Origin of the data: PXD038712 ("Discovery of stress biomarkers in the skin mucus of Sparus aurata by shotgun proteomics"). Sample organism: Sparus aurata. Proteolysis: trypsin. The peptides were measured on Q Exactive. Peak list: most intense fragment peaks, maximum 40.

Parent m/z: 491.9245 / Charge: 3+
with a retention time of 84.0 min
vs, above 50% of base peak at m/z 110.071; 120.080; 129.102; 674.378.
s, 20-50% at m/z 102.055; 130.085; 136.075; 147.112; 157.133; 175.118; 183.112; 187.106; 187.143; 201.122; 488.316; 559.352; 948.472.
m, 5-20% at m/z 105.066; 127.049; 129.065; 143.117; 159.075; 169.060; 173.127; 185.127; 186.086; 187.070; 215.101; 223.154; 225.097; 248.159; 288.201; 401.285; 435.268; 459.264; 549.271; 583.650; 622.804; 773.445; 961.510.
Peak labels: 102.06 -> imm. E, 169.06 -> b2-NH3, 175.12 -> y1, 186.09 -> b2, 288.20 -> y2, 401.29 -> y3, 488.32 -> y4, 559.35 -> y5, 674.38 -> y6, 773.45 -> y7
Possible sequences:
  GQESEGLVDASIIR: very strong
Mods: none
Molecular formula: C61H104N18O24
Monoisotopic mass: 1472.7471 Da
Protein match: Major vault protein (MVP, A0A671WGR6)
Protein positions: 9-22
Species: Sparus aurata
Observed mass: 1472.752 Da